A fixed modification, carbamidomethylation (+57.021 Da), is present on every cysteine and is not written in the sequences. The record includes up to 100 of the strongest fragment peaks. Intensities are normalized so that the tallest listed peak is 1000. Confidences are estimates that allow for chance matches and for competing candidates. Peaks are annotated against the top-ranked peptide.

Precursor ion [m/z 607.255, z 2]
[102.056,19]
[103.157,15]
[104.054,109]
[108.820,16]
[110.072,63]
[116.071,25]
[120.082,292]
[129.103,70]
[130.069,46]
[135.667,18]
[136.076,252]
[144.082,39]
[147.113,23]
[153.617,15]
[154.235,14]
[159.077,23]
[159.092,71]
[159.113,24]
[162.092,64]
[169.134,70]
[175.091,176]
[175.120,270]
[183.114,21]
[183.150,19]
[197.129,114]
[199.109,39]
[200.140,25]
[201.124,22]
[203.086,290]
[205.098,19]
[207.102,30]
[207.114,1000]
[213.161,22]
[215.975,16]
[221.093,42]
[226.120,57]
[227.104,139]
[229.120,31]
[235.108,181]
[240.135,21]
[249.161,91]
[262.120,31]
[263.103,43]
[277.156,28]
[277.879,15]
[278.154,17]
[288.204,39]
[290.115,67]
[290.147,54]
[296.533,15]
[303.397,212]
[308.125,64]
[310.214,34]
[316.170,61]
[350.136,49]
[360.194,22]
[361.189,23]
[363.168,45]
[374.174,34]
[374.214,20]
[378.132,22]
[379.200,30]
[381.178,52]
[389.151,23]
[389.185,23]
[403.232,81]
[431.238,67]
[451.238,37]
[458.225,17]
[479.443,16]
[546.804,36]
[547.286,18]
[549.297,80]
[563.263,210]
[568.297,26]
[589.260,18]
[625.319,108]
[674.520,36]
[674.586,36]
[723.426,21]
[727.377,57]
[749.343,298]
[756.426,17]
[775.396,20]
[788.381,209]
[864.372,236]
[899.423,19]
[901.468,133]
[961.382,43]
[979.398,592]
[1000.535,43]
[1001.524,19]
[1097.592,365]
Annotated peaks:
y1 175.120
y2 290.147
y3 403.232
y4 563.263
y5 749.343
y6 864.372
y7 979.398
b2 235.108
b3 350.136
y7-H2O 961.382
a2 207.114
int LD-CO 201.124
int LD 229.120
int FD 263.103
int FDD 378.132
int CLD 389.151
imm F 120.082
imm W 159.092
Suggested sequence: SFDDWCLDR
Certainty: 0.99
Next best: none in contention
PTMs: only the fixed ones | Molecular formula: C52H72N14O18S | Calculated mass: 1212.4870 Da | Matched intensity: 45% | Bond coverage: 7 of 8 | Order taken from the database: S1-F2

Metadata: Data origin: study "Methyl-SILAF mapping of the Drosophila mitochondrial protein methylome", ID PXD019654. Sample: Drosophila melanogaster. The protease here was trypsin. The technique used to fragment the peptides was HCD.